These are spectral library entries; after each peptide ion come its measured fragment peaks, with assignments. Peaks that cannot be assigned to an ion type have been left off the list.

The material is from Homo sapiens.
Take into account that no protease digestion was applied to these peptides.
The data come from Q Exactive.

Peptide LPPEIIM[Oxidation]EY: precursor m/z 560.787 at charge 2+
(136.076,64) <imm(Y)>
(182.081,62) <y1+>
(183.149,41) <a2+>
(211.144,30) <b2+>
(227.102,13) <int PE>
(249.091,6) <int M[Oxidation]E-CO>
(259.074,7) <int M[Oxidation]E-H2O>
(261.127,13) <int IM[Oxidation]>
(277.085,27) <int M[Oxidation]E>
(293.113,72) <y2-H2O+>
(311.123,7) <y2+>
(324.155,25) <int PPE>
(340.186,28) <int PEI>
(374.211,4) <int IIM[Oxidation]>
(390.168,13) <int IM[Oxidation]E>
(394.162,6) <y3-CH4SO+>
(409.244,21) <a4+>
(419.227,2) <b4-H2O+>
(437.239,71) <b4+>
(440.149,7) <y3-H2O+>
(453.270,15) <int PEII>
(458.159,21) <y3+>
(503.255,4) <int EIIM[Oxidation]>
(507.243,5) <y4-CH4SO+>
(522.328,26) <a5+>
(550.323,100) <b5+>
(553.231,2) <y4-H2O+>
(571.243,4) <y4+>
(600.307,9) <int PEIIM[Oxidation]>
(635.413,17) <a6+>
(663.407,76) <b6+>
(697.358,27) <int PPEIIM[Oxidation]>
(729.344,14) <int PEIIM[Oxidation]E>
(746.449,8) <b7-CH4SO+>
(782.446,16) <a7+>
(810.442,30) <b7+>
(846.426,22) <y7-CH4SO+>
(875.489,11) <b8-CH4SO+>
(892.408,3) <y7-H2O+>
(910.421,10) <y7+>
(911.490,12) <a8+>
(939.480,22) <b8+>
Assignment confidence: almost certain